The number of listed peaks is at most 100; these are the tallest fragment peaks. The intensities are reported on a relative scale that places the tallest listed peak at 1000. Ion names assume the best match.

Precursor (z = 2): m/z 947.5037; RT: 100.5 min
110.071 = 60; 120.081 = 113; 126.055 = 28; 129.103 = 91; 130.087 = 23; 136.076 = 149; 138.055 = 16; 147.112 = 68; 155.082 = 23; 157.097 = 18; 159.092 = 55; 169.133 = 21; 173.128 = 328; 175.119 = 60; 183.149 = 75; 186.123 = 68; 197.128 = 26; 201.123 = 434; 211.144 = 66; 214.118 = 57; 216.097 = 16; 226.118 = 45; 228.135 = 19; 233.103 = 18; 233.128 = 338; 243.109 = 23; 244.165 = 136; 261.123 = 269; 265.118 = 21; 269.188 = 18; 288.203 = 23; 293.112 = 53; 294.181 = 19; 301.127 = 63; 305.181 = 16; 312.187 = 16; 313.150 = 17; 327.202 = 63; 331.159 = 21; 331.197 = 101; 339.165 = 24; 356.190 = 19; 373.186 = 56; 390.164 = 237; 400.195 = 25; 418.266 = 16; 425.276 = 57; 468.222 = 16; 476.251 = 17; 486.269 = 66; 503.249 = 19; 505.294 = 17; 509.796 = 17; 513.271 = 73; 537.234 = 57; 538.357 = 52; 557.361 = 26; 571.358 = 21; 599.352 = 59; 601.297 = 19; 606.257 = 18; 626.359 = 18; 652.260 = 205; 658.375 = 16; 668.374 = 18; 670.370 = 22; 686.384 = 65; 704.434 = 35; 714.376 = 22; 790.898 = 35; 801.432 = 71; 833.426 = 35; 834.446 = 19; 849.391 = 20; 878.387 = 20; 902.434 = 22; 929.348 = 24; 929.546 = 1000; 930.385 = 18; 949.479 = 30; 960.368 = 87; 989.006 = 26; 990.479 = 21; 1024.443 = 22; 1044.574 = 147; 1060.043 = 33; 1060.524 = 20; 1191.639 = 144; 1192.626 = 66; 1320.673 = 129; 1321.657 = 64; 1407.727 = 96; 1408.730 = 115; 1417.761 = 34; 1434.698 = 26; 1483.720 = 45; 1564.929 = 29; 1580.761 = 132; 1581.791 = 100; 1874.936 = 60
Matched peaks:
y1 +K 147.112
y2 +P 244.165
y3 +S 331.197
y5 +LL 557.361
y6 +F 704.434
y9 +PGA 929.546
y10 +D 1044.574
y11 +F 1191.639
y12 +E 1320.673
y14^2 +PY 790.898
b2 +TV 201.123
y1-H2O 129.103
y1-NH3 130.087
a2 173.128
PG internal 155.082
IP-CO internal 183.149
IP internal 211.144
PGA internal 226.118
PY-CO internal 233.128
PY internal 261.123
YE-CO internal 265.118
YE internal 293.112
PGAF internal 373.186
PYE internal 390.164
PGAFL internal 486.269
IPYE internal 503.249
PYEF internal 537.234
PGAFLL internal 599.352
PYEFD internal 652.260
immonium F 120.081
immonium Y 136.076
Potential peptides:
#1 TVIPYEFDPGAFLLSPK, probability 0.99
Mods: none
Molecular formula: C92H136N18O25
Calculated monoisotopic mass: 1892.9924 Da
Precursor error: +0.2 ppm
Matched intensity: 64%
Bonds covered: 11 of 16
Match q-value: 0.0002
Protein: Cytochrome P450 6AS5 isoform X1 (409677, A0A7M7MSK5)
Position in protein: 473-489
Organism: Apis mellifera
Residues whose order the peaks leave open: T1-V2, P4-Y5, P9-A11

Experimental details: The material is from Apis mellifera. Enzyme used for proteolysis: trypsin. The peptides were measured on Q Exactive.